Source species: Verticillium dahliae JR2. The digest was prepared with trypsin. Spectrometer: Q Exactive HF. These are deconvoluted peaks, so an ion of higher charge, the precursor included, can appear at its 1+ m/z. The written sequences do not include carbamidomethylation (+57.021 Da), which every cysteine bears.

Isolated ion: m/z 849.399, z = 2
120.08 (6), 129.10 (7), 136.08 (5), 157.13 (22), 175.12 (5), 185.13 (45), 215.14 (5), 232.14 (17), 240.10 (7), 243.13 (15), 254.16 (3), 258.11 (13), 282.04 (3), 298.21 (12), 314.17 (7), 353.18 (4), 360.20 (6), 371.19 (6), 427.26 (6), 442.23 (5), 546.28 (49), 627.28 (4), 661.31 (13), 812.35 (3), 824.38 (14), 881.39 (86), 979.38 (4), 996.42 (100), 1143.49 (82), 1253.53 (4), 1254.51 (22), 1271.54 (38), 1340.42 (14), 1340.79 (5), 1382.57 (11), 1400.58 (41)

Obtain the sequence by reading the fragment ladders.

Since the precursor at m/z 849.399 has charge 2+, its neutral mass is 1696.783 Da.

Stepping through the y ions from the C-terminus, beginning from water plus a proton (19.018):
y1 175.12: +156.10 = R
y2 232.14: +57.02 = G
y3 360.20: +128.06 = Q
y4 546.28: +186.08 = W
y5 661.31: +115.03 = D
y6 824.38: +163.07 = Y
y7 881.39: +57.01 = G
y8 996.42: +115.03 = a gap consistent with D
y9 1143.49: +147.07 = F
y10 1271.54: +128.05 = Q
y11 1400.58: +129.04 = E
Beyond the last y ion, up to the whole peptide (MH+): 297.21 = a gap of unknown composition

b series, read from the N-terminus, starting from a proton (1.007):
b2 185.13: +184.12 = tentatively A + L/I, order unknown
b3 298.21: +113.08 = L/I
b4 427.26: +129.05 = E

Combined: [184.12]LEQF[115.03]GYDWQGR. These steps give only the mass of each gap. Any L could be I.

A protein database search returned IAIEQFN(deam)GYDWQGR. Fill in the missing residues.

IA accounts for the 184.12 gap (calc. 184.121).
N(deam) accounts for the 115.03 gap (calc. 115.027).
Calculated mass 1696.785 Da; observed 1696.783 Da.

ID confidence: 0.99
Explained peaks: 175.12 (y1), 232.14 (y2), 360.20 (y3), 546.28 (y4), 661.31 (y5), 824.38 (y6), 881.39 (y7), 996.42 (y8), 1143.49 (y9), 1271.54 (y10), 1400.58 (y11), 185.13 (b2), 298.21 (b3), 427.26 (b4), 1253.53 (y10-H2O), 1254.51 (y10-NH3), 627.28 (y10-H2O 2+), 1382.57 (y11-H2O), 157.13 (a2), 215.14 (internal IE-CO), 240.10 (internal EQ-H2O), 243.13 (internal IE), 258.11 (internal EQ), 314.17 (internal AIE), 353.18 (internal IEQ-H2O), 371.19 (internal IEQ), 442.23 (internal AIEQ), 120.08 (Imm-F), 136.08 (Imm-Y)